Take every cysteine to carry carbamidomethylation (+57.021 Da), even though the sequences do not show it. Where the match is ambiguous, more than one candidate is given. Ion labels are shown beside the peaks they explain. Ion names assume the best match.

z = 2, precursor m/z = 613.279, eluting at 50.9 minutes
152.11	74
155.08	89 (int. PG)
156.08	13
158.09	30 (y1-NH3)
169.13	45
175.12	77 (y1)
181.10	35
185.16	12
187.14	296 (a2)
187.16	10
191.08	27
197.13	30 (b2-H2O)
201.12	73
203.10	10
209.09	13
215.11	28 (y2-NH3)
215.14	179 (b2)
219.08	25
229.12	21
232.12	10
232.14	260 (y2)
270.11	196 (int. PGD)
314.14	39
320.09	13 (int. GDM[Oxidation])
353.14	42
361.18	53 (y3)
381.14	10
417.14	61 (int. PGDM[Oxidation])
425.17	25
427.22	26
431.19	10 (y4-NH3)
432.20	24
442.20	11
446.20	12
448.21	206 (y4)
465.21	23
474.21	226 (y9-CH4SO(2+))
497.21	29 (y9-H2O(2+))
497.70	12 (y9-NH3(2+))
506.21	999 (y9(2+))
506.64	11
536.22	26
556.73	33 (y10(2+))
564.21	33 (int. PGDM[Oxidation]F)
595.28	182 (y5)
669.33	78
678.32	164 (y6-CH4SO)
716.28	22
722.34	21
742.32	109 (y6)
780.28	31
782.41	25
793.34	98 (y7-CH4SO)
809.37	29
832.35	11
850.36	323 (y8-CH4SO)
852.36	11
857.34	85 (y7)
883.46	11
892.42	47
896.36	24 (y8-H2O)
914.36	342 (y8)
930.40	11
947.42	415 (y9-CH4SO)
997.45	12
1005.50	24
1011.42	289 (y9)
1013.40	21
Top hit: LTPGDM[Oxidation]FSEGR (near certain)
Modifications: oxidation on M6 | Elemental formula: C51H80N14O19S | Calculated monoisotopic mass: 1224.5445 Da | Matched intensity: 83% | Cleavages seen: 10 of 10 | Measured neutral mass: 1224.543 Da | Residues whose order the peaks leave open: none

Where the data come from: Protease: trypsin. Instrument and fragmentation method: Q Exactive, HCD.